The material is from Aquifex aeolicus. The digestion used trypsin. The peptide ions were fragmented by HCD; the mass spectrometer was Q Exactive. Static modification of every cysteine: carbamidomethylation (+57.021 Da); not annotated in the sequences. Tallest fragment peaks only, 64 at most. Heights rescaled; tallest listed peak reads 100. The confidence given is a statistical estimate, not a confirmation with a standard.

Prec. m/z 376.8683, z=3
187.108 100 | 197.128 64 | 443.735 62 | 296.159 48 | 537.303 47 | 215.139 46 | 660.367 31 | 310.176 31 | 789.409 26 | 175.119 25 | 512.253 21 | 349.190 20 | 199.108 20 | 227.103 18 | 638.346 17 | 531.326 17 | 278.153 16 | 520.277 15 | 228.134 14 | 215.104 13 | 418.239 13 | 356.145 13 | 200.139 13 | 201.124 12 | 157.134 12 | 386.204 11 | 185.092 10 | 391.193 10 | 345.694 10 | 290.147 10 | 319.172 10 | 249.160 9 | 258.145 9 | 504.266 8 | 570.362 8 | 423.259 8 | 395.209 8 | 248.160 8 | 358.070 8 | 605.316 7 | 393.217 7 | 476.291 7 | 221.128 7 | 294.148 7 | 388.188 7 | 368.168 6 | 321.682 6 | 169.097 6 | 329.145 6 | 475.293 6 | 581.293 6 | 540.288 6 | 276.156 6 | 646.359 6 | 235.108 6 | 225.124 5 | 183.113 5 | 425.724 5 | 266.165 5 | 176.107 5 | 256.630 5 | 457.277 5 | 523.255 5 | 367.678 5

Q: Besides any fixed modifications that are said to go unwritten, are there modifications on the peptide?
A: Nope.

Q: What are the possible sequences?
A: EIPEEIKDR (confidence 99%)

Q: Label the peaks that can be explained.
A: 443.735 is y7^2, 296.159 is y7^3, 215.139 is a2, 660.367 is y5, 789.409 is y6, 175.119 is y1, 531.326 is y4, 418.239 is y3, 356.145 is int. PEE, 386.204 is y6-18^2, 290.147 is y2, 395.209 is y6^2, 321.682 is y5-18^2, 225.124 is b2-18, 266.165 is y4^2